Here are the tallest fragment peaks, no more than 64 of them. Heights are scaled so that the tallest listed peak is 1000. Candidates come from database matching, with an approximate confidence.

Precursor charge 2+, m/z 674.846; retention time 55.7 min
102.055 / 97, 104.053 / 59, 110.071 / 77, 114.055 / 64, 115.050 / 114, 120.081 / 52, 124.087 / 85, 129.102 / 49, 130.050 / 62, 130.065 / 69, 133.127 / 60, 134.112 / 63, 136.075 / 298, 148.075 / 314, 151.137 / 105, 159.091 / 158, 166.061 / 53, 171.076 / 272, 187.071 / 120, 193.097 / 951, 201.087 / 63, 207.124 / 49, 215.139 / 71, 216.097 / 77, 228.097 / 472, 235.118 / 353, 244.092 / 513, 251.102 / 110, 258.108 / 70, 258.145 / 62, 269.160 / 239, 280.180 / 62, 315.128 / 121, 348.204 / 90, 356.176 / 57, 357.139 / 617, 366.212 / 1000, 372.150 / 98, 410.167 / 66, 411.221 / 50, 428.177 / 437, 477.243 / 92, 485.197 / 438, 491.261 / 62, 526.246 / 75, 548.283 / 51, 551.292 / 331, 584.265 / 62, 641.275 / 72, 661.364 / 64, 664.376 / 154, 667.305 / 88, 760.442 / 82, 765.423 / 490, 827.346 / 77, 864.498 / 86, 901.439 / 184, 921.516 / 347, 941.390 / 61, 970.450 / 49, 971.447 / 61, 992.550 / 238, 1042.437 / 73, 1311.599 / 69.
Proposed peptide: [Acetyl]-AGGEAGVTLGQPHL
Certainty: 0.99
Also possible: -
Formula: C58H93N17O20 | Precursor neutral mass: 1347.677 Da | Residues the ladder does not order: G10-Q11, H13-L14
Ion assignments: {"102.06": "imm. E", "110.07": "imm. H", "114.06": "b1", "115.05": "internal GG", "171.08": "b2", "187.07": "internal GE", "201.09": "internal EA", "207.12": "internal PH-CO", "215.14": "internal TL", "228.10": "b3", "235.12": "internal PH", "244.09": "internal GGE", "258.11": "internal GEA", "258.15": "internal GVT", "269.16": "y2", "315.13": "internal GGEA", "348.20": "y3-H2O", "357.14": "b4", "366.21": "y3", "410.17": "b5-H2O", "428.18": "b5", "477.24": "y4-NH3", "485.20": "b6", "551.29": "y5", "584.27": "b7", "664.38": "y6", "667.31": "b8-H2O", "765.42": "y7", "864.50": "y8", "921.52": "y9", "992.55": "y10"}

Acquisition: The sample was prepared from Homo sapiens. Sample details: strain: HCA2-hTert; material: primary fibroblasts; genotype: wild type; treatment: heavy SILAC labeling (13C6 Arg, 13C6 Lys); time: 4 days of labeling; medium: SILAC MEM with 15% dialyzed FBS; setting: confluent quiescent culture; fraction: 3. Acquired with HCD fragmentation.